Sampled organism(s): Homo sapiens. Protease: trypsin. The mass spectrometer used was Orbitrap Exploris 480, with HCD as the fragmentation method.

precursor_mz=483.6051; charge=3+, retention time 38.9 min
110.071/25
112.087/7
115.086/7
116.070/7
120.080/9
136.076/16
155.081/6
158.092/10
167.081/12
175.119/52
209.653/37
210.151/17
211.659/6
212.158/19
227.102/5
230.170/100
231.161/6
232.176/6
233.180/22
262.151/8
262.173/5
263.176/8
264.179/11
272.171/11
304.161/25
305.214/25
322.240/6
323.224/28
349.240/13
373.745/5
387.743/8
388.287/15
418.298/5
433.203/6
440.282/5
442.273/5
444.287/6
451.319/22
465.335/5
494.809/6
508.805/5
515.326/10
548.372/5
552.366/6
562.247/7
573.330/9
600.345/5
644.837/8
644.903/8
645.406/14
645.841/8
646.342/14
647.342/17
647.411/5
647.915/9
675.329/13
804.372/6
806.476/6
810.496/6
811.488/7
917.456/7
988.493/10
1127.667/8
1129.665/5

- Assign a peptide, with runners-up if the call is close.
  [+304.2071]-RALELEQ[+0.9840]ER, secure

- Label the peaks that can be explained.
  [(175.119, "y1 +R"), (304.161, "y2 +E"), (433.203, "y3 +Q[+0.9840]"), (562.247, "y4 +E"), (675.329, "y5 +L"), (804.372, "y6 +E"), (917.456, "y7 +L"), (988.493, "y8 +A"), (231.161, "b1²⁺ +[+304.2071]-R"), (323.224, "b3²⁺ +AL"), (387.743, "b4²⁺ +E"), (444.287, "b5²⁺ +L"), (508.805, "b6²⁺ +E"), (573.330, "b7²⁺ +Q[+0.9840]"), (158.092, "y1-NH3"), (515.326, "b2-NH3"), (112.087, "imm. R-NH3"), (305.214, "whole tag")]

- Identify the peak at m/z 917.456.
  The peak at m/z 917.456 is y7: the last 7 residues (LELEQER), charge 1+.

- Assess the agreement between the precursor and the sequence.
  By calculation the m/z is 483.6058, which means an error of -1.4 ppm.

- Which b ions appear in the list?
  b1, b3, b4, b5, b6 and b7.